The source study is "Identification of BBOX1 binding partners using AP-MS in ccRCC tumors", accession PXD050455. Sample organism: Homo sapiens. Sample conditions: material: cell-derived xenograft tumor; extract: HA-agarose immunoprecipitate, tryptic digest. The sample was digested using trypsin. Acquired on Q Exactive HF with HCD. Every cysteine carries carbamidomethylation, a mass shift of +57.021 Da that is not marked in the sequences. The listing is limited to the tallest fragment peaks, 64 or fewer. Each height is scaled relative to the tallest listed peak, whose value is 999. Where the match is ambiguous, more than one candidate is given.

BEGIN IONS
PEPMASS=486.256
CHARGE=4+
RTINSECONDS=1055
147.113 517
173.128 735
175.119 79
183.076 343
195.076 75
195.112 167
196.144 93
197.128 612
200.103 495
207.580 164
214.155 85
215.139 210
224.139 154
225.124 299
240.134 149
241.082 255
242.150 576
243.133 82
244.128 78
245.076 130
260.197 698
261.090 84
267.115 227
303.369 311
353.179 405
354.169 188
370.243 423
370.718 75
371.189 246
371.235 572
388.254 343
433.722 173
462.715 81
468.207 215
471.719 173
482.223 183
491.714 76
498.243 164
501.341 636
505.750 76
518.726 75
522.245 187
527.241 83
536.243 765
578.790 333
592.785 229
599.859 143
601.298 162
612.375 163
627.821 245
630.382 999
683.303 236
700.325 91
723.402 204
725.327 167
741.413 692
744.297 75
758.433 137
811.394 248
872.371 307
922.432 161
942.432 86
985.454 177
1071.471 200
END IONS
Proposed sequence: AQKD[Dehydrated]EEKMEIQEIQLK
Confidence: 0.55
Alternative assignments: AQKDEE[Dehydrated]KMEIQEIQLK (0.15); AQKDE[Dehydrated]EKMEIQEIQLK (0.15)
Taxon: Homo sapiens
Fragment ions, assuming the first: 147.113 [y(1)] | 183.076 [b(2)-17] | 200.103 [b(2)] | 214.155 [internal-IQ-28] | 215.139 [internal-EI-28] | 225.124 [internal-EI-18] | 242.150 [internal-IQ] | 243.133 [internal-EI] | 260.197 [y(2)] | 261.090 [internal-ME] | 370.243 [y(3)-18] | 370.718 [y(6)-18^2] | 371.235 [y(3)-17] | 388.254 [y(3)] | 462.715 [b(8)-18^2] | 471.719 [b(8)^2] | 501.341 [y(4)] | 527.241 [b(9)-18^2] | 536.243 [b(9)^2] | 592.785 [b(10)^2] | 612.375 [y(5)-18] | 630.382 [y(5)] | 683.303 [b(6)] | 741.413 [y(6)-17] | 758.433 [y(6)] | 811.394 [b(7)] | 942.432 [b(8)] | 1071.471 [b(9)]